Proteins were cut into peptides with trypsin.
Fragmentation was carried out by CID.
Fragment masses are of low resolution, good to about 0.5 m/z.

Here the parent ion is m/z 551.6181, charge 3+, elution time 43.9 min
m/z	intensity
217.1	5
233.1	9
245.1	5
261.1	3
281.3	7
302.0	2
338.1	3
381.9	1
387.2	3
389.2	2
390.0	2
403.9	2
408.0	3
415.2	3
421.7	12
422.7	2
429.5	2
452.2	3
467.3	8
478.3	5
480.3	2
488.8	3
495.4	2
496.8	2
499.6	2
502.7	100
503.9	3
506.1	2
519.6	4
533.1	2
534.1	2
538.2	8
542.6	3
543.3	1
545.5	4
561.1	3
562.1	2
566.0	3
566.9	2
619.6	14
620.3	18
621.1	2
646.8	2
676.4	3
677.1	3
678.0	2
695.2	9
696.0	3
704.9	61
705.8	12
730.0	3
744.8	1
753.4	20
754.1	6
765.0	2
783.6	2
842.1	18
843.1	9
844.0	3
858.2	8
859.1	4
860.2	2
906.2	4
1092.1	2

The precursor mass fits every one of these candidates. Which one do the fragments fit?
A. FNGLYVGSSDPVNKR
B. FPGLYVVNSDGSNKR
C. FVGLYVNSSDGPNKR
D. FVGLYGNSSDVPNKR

The answer is B. How many b and y ions does each candidate match? 5 for A, 15 for B, 3 for C and 3 for D.

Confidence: 0.99
Assigned peaks: y14³⁺ (502.7), y13²⁺ (704.9), y14²⁺ (753.4), y11²⁺ (619.6), y5²⁺ (281.3), a2 (217.1), b2 (245.1), y9²⁺ (488.8), b4 (415.2)